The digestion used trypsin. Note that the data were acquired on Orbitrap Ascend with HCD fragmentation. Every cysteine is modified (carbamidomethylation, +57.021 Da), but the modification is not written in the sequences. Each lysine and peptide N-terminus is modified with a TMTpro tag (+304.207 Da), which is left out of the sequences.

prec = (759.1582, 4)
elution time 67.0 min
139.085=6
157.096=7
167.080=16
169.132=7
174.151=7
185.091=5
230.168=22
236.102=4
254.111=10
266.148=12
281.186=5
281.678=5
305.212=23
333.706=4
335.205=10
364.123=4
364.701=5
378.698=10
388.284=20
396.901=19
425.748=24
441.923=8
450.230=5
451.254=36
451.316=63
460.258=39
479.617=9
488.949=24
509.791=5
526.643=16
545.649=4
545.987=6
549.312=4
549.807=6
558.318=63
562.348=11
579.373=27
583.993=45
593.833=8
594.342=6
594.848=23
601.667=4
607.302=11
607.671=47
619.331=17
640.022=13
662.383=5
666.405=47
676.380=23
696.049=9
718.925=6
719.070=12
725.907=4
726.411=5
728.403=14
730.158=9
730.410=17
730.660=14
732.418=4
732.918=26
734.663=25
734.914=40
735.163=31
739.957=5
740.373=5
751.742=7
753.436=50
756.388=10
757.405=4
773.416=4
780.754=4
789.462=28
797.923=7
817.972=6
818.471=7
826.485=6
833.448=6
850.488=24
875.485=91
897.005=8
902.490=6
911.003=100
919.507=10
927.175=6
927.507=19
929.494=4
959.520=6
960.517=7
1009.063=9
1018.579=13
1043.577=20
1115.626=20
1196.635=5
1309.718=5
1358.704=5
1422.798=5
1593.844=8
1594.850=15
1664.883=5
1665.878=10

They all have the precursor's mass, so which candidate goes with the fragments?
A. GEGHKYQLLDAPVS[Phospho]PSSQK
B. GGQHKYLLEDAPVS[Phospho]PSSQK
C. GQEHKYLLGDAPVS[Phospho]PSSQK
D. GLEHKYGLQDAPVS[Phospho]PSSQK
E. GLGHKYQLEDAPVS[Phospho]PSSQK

Candidate C, GQEHKYLLGDAPVS[Phospho]PSSQK.

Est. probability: 99%
Annotated peaks:
ion	m/z
b11^2+	911.003
b10^2+	875.485
y1	451.316
y8-H3PO4^2+	558.318
y4	753.436
b11^3+	607.671
y3	666.405
b10^3+	583.993
precursor-H3PO4^4+ M+1	734.914
y6-H3PO4^2+	460.258
b6^3+	451.254
precursor-H3PO4^4+ M+2	735.163
b8^2+	789.462
y2	579.373
b7^2+	732.918
precursor-H3PO4^4+	734.663
y5	850.488
y5^2+	425.748
b7^3+	488.949
b5^2+	594.848
tag ion	305.212
b6^2+	676.380
y8-H3PO4	1115.626
b14-H3PO4^2+	1043.577
b5^3+	396.901
b3	619.331
int(PS-H2O)	167.080
b8^3+	526.643
b12^3+	640.022
y7-H3PO4	1018.579
y2-NH3	562.348
y8^2+	607.302
b4^2+	378.698
b4	756.388
y6-H3PO4	919.507
b13^2+	1009.063
y9-H3PO4^2+	593.833
b9^2+ M+1	818.471
int(PS-CO)	157.096
b11-NH3^2+	902.490
b12^2+	959.520
b9^3+ M+1	545.987
b9^2+	817.972
y2-NH3^2+	281.678
y7-H3PO4^2+	509.791
int(PS)	185.091
y11-H3PO4	1358.704
b9^3+	545.649
y3^2+	333.706
int(PVS[Phospho])	364.123